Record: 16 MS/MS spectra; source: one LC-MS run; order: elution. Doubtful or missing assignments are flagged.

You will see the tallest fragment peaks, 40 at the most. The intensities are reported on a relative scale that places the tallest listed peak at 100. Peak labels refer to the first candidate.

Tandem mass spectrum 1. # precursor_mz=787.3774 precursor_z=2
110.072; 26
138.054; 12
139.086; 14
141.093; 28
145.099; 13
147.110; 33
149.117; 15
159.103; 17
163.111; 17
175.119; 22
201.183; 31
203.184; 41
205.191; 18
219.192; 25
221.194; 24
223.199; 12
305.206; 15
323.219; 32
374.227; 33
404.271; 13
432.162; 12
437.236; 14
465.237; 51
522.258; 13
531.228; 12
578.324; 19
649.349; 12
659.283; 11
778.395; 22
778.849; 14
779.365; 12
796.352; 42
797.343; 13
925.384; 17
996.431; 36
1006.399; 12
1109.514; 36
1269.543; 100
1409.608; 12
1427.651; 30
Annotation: 175.119 = y1 +R | 432.162 = y3 +C(cam)N(-nh3) | 531.228 = y4 +V | 659.283 = y5 +Q | 796.352 = y6 +H | 925.384 = y7 +E | 996.431 = y8 +A | 1109.514 = y9 +I | 465.237 = b1 +(itraq8)-C(cam) | 578.324 = b2 +I | 649.349 = b3 +A | 778.395 = b4 +E | 522.258 = b6^2 +HQ | 437.236 = a1 | 778.849 = p-17^2 | 110.072 = imm. H
Plausible peptides:
- (itraq8)-C(cam)IAEHQVC(cam)N(-nh3)R 75%

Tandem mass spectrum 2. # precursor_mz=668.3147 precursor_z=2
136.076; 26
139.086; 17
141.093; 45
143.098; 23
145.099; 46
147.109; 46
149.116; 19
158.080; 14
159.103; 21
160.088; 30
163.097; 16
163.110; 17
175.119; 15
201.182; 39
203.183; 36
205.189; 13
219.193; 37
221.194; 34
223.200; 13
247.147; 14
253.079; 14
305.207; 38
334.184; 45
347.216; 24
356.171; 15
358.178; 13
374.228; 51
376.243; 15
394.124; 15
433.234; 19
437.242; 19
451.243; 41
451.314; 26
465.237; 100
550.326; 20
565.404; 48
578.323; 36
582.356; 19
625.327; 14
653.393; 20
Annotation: 451.314 = y1 +K(itraq8) | 582.356 = y2 +M | 653.393 = y3 +A | 394.124 = b3 +YDD | 136.076 = imm. Y
Plausible peptides:
- YDDM(ox)AAAMK(itraq8) 55%

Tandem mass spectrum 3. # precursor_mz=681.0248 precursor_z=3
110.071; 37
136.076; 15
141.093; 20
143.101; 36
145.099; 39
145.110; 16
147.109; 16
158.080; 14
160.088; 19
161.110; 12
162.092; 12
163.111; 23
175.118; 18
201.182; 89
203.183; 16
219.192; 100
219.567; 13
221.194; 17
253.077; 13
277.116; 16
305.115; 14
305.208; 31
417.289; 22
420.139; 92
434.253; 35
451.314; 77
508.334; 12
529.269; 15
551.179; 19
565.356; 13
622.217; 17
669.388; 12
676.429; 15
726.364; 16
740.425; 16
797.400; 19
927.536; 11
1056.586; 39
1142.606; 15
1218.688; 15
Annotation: none made
Plausible peptides: no peptide assigned

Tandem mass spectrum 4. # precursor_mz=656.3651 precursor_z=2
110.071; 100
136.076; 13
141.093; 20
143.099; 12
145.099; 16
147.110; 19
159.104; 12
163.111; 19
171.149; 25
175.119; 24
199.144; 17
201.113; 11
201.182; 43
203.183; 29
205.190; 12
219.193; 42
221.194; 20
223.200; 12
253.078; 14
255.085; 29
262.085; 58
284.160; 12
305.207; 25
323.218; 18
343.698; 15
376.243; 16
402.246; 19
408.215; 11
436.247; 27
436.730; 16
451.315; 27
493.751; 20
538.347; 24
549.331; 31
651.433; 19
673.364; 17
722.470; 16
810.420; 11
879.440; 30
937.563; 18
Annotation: 451.315 = y1 +K(itraq8) | 538.347 = y2 +S | 651.433 = y3 +L | 722.470 = y4 +A | 937.563 = y6 +SQ | 262.085 = b2 +TC(cam)
Plausible peptides:
- TC(cam)ISQALSK(itraq8) 99%
Mods: carbamidomethylation on C2 and an iTRAQ 8-plex tag on K9
Calculated mass: 1310.7171 Da
Bonds covered: 6 of 8
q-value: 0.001
Stretches of unproven order: T1-C2, S4-Q5

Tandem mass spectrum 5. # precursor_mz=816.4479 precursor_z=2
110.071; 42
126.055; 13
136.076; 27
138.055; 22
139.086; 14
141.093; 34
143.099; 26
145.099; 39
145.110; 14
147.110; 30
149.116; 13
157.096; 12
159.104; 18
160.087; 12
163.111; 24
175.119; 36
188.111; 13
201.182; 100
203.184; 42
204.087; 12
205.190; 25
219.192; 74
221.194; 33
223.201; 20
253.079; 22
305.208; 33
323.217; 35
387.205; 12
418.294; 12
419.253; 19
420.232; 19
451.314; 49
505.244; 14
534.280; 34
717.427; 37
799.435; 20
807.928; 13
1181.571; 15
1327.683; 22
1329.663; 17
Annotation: 451.314 = y1 +K(itraq8) | 419.253 = b1 +(itraq8)-N | 534.280 = b2 +D | 1181.571 = b8 | 807.928 = p-17^2
Plausible peptides:
- (itraq8)-NDFTGNLDK(itraq8) 35%

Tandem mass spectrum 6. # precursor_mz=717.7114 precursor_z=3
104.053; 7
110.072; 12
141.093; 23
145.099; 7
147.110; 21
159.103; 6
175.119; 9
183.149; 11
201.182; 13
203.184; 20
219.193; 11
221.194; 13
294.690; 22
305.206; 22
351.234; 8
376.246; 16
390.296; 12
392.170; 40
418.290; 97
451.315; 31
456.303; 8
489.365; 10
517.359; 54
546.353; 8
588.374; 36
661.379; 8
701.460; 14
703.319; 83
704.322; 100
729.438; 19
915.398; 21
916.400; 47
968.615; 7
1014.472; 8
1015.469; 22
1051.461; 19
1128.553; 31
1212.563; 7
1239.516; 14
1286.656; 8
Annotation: 451.315 = y1 +K(itraq8) | 588.374 = y2 +H | 294.690 = y2^2 | 701.460 = y3 +I | 351.234 = y3^2 | 456.303 = y5^2 +PI | 968.615 = y6 +G | 376.246 = b1 +(itraq8)-A | 546.353 = b3 +GI | 661.379 = b4 +D | 1051.461 = b7 +C(cam)DD | 1239.516 = b9 +MG | 104.053 = imm. M | 110.072 = imm. H
Plausible peptides:
- (itraq8)-AGIDC(cam)DDMGPIIHK(itraq8) via the M+1 peak 99%
Mods: an iTRAQ 8-plex tag on the N-terminus, carbamidomethylation on C5 and an iTRAQ 8-plex tag on K14
Calculated mass: 2149.1121 Da
Bonds covered: 9 of 13
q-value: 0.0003
Stretches of unproven order: G2-I3, C5-D7, P10-I11

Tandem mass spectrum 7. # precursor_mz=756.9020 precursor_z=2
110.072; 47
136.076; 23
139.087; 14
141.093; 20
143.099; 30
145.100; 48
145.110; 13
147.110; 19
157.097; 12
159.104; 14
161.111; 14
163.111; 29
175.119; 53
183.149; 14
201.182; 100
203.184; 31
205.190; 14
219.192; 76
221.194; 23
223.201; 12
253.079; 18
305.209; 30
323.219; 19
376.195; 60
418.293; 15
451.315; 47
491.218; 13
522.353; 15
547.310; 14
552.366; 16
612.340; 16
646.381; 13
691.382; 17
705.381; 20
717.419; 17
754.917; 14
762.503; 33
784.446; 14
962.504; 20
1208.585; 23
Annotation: 175.119 = y1 +R | 376.195 = y3 +NS | 491.218 = y4 +N(deam)
Plausible peptides:
- (itraq8)-TQLEVFN(deam)NSR 35%

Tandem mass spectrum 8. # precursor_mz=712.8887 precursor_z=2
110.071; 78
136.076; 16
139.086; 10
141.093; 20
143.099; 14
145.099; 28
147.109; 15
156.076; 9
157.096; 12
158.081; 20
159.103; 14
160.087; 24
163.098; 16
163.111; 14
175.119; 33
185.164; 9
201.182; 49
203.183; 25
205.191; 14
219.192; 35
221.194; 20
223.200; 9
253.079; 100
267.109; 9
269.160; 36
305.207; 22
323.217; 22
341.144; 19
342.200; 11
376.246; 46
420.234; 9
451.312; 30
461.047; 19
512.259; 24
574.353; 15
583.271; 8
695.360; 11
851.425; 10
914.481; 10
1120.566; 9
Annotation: 269.160 = y2 +HL | 851.425 = y7 | 376.246 = b1 +(itraq8)-A | 574.353 = b3 +PT | 914.481 = b6 +PQD | 341.144 = int PQD | 583.271 = int PQDIE | 110.071 = imm. H
Plausible peptides:
- (itraq8)-APTPQDIEHL 45%

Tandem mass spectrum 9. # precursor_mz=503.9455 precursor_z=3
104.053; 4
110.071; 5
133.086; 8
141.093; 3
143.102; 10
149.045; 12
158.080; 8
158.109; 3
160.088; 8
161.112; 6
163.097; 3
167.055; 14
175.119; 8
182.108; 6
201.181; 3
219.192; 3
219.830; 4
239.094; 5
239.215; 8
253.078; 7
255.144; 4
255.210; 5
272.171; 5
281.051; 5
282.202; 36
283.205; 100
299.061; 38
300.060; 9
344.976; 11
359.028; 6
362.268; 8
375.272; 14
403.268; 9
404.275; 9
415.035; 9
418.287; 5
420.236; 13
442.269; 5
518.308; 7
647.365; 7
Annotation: 175.119 = y1 +R | 272.171 = y2 +P | 518.308 = y4 +FV | 420.236 = b1 +(itraq8)-D | 647.365 = b3 +VQ | 255.144 = y2-17 | 104.053 = imm. M
Plausible peptides:
- (itraq8)-DVQMNVFVPR via the M+1 peak 70%

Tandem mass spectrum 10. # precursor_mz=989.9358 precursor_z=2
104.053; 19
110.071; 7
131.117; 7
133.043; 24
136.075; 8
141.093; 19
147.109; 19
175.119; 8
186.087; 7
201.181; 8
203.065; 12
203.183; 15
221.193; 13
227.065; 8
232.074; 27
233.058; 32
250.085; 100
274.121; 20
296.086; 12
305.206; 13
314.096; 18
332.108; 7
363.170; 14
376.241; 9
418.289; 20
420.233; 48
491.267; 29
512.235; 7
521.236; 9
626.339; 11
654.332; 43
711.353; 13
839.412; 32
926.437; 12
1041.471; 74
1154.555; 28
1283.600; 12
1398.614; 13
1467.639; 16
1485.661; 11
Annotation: 250.085 = y2 +C(cam)A | 363.170 = y3 +I | 420.233 = b1 +(itraq8)-D | 491.267 = b2 +A | 654.332 = b3 +Y | 711.353 = b4 +G | 839.412 = b5 +Q | 926.437 = b6 +S | 1041.471 = b7 +D | 1154.555 = b8 +I | 1283.600 = b9 +E | 1398.614 = b10 +D | 1485.661 = b11 +S | 232.074 = y2-18 | 1467.639 = b11-18 | 626.339 = a3 | 186.087 = int GQ | 203.065 = int SD | 274.121 = int IC(cam) | 314.096 = int EDS-18 | 332.108 = int EDS | 104.053 = imm. M | 133.043 = imm. C(cam) | 136.075 = imm. Y
Plausible peptides:
- (itraq8)-DAYGQSDIEDSMIC(cam)A 99%
Mods: an iTRAQ 8-plex tag on the N-terminus and carbamidomethylation on C14
Calculated mass: 1977.8603 Da
Bonds covered: 13 of 14
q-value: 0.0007
Cleavage: one end was not made by the enzyme
Stretches of unproven order: C14-A15

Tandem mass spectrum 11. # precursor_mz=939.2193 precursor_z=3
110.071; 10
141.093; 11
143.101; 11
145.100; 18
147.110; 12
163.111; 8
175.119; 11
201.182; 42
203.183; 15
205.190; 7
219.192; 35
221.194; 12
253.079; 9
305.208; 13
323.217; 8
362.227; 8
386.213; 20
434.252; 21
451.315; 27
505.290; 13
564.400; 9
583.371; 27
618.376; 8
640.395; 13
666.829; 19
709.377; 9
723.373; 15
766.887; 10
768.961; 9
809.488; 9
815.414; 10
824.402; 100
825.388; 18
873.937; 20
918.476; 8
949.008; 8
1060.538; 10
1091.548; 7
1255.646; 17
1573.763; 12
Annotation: 451.315 = y1 +K(itraq8) | 564.400 = y2 +I | 809.488 = y4 +NM | 583.371 = b5^2 | 640.395 = b6^2 +N | 768.961 = b9^2 +ISG
Plausible peptides:
- (itraq8)-K(itraq8)LTVN(deam)NISGIEEVNMIK(itraq8) 80%

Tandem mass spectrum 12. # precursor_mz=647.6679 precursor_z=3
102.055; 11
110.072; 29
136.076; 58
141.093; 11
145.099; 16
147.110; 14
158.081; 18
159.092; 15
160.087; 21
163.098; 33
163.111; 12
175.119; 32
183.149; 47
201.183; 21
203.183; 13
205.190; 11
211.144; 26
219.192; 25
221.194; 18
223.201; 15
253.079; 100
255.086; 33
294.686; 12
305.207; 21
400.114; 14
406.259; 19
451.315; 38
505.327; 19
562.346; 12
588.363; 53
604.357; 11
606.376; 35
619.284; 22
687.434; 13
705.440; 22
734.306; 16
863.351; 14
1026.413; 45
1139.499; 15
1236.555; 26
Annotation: 175.119 = y1 +R | 619.284 = y4 +EWE | 734.306 = y5 +D | 863.351 = y6 +E | 1026.413 = y7 +Y | 1139.499 = y8 +L | 1236.555 = y9 +P | 406.259 = b1 +(itraq8)-T | 505.327 = b2 +V | 606.376 = b3 +T | 705.440 = b4 +V | 588.363 = b3-18 | 687.434 = b4-18 | 183.149 = int PL-28 | 211.144 = int PL | 102.055 = imm. E | 136.076 = imm. Y | 159.092 = imm. W
Plausible peptides:
- (itraq8)-TVTVPLYEDEWER 99%
Mods: an iTRAQ 8-plex tag on the N-terminus
Calculated mass: 1939.9834 Da
Bonds covered: 10 of 12
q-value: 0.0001
Cleavage: one end was not made by the enzyme
Stretches of unproven order: E10-E12

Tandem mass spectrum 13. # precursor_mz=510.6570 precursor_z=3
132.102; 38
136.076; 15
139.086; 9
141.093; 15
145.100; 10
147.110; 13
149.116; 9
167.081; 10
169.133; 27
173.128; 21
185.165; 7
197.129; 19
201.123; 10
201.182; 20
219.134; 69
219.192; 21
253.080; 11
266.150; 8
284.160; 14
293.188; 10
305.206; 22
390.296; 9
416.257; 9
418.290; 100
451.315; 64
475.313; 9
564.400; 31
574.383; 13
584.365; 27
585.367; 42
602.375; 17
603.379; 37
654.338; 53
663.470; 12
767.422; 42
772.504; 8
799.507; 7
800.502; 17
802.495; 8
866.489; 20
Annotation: 451.315 = y1 +K(itraq8) | 564.400 = y2 +L | 663.470 = y3 +V | 654.338 = b3 +(itraq8)-SFD | 767.422 = b4 +L | 866.489 = b5 +V
Plausible peptides:
- (itraq8)-SFDLVVLK(itraq8) via the M+1 peak 99%
Mods: an iTRAQ 8-plex tag on the N-terminus and an iTRAQ 8-plex tag on K8
Calculated mass: 1527.9486 Da
Bonds covered: 5 of 7
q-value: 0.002
Stretches of unproven order: S1-D3

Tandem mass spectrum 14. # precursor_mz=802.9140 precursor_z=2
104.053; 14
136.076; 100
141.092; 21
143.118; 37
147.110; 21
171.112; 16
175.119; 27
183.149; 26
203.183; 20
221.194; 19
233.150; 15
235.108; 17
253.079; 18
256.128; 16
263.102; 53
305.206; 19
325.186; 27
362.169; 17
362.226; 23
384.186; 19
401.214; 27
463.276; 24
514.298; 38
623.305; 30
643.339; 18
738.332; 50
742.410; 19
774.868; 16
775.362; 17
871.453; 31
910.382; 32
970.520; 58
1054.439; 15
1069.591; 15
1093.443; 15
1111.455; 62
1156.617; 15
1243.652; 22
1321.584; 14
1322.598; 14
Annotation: 175.119 = y1 +R | 401.214 = y3 +PE | 514.298 = y4 +L | 643.339 = y5 +E | 742.410 = y6 +V | 871.453 = y7 +E | 970.520 = y8 +V | 1069.591 = y9 +V | 1156.617 = y10 +S | 1243.652 = y11 +S | 263.102 = b2 +FD | 362.169 = b3 +V | 384.186 = y3-17 | 235.108 = a2
Plausible peptides:
- FDVSSVVEVELPER 99%
Mods: none
Calculated mass: 1603.8094 Da
Bonds covered: 11 of 13
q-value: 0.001
Stretches of unproven order: F1-D2, P12-E13

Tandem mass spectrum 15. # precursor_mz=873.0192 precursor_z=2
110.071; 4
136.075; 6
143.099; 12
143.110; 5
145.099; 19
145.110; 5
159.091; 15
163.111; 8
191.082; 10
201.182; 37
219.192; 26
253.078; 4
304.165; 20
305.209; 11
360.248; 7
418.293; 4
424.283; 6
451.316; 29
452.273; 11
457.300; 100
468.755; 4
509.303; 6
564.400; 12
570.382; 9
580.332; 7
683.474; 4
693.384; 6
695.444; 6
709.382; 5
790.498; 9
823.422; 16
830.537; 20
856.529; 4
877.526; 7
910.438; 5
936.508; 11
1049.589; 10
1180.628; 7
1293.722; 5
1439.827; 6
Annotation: 451.316 = y1 +K(itraq8) | 564.400 = y2 +I | 695.444 = y3 +M | 452.273 = b1 +(itraq8)-F | 509.303 = b2 +G | 580.332 = b3 +A | 709.382 = b4 +E | 823.422 = b5 +N | 936.508 = b6 +I | 1049.589 = b7 +L | 1180.628 = b8 +M | 1293.722 = b9 +I | 424.283 = a1 | 305.209 = intact tag
Plausible peptides:
- (itraq8)-FGAENILMIK(itraq8) via the M+1 peak 99%
Mods: an iTRAQ 8-plex tag on the N-terminus and an iTRAQ 8-plex tag on K10
Calculated mass: 1743.0214 Da
Bonds covered: 9 of 9
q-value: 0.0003
Stretches of unproven order: none

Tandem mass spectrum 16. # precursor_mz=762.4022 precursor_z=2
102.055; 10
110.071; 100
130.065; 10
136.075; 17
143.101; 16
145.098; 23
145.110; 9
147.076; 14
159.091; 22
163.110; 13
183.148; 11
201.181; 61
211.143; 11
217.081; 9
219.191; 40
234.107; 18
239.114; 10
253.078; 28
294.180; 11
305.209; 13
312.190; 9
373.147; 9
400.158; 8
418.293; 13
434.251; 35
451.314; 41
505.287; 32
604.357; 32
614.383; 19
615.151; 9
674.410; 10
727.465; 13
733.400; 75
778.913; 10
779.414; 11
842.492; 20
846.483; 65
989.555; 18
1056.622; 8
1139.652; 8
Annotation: 147.076 = y1 +Q | 234.107 = y2 +S | 418.293 = b1 +(itraq8)-L | 674.410 = b3 +QQ | 217.081 = y2-17 | 102.055 = imm. E | 159.091 = imm. W
Plausible peptides:
- (itraq8)-LQQLSETWSQ 35%

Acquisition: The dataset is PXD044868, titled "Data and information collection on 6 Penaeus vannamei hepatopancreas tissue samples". Sampled organism(s): Penaeus vannamei. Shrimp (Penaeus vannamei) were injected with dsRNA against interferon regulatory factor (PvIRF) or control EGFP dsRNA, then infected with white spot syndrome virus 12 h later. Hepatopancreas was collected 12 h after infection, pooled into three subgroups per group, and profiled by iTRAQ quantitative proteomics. Hepatopancreas protein extraction, iTRAQ labelling of pooled subgroups (3 per group), LC-MS/MS on a Q Exactive HF. Experimental condition: material: hepatopancreas; treatment: white spot syndrome virus infection; time: 12 h post infection. Digestion: trypsin. Mass spectrometer used: Q Exactive HF.